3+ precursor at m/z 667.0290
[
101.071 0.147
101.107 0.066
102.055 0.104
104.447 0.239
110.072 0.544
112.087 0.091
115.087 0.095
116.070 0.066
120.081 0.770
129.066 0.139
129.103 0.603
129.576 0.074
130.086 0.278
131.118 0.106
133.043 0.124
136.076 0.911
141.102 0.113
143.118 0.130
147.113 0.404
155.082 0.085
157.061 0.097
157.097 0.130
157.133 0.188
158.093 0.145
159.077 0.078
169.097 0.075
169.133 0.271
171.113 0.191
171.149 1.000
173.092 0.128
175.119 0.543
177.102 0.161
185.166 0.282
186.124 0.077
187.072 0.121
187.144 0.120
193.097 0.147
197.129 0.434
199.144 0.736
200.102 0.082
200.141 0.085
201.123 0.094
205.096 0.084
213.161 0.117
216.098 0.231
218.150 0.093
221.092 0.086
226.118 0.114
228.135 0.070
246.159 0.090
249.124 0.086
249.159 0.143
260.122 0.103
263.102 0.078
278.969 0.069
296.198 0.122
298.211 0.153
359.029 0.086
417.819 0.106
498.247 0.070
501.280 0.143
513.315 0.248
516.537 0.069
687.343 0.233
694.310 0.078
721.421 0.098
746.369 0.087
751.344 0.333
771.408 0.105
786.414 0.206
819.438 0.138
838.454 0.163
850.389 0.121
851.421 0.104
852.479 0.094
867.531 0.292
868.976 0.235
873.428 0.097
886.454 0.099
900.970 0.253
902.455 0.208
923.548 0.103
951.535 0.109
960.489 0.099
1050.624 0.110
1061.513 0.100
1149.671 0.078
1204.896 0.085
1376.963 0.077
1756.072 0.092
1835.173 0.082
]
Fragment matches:
175.119	y1
246.159	y2
694.310	y6
751.344	y7
900.970	y18^2
199.144	b2
298.211	b3
1050.624	b11
1149.671	b12
158.093	y1-17
501.280	y5-64
687.343	y7-64
786.414	y8-64
868.976	y18-64^2
171.149	a2
216.098	GAS internal
226.118	PGA internal
102.055	imm E
112.087	imm R-17
Call: VVVINRPGASGVVGETAM(ox)AR
Assignment confidence: probable, 90%
Not ruled out: none found
Calculated mass: 1998.0680 Da; Error: -1.4 ppm; Intensity explained: 30%; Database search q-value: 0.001; Protein match: Tripartite tricarboxylate transporter family receptor (L490_2885, A0ABR4RBD7); Location: 68-87; Observed mass: 1998.065 Da; Order not shown by the fragments: I4-G11, E15-M18

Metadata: Sample organism: Bordetella bronchiseptica. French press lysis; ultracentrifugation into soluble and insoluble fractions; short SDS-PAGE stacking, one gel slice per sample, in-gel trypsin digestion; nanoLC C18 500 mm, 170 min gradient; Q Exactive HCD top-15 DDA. Digestion: trypsin. Which instrument? Q Exactive.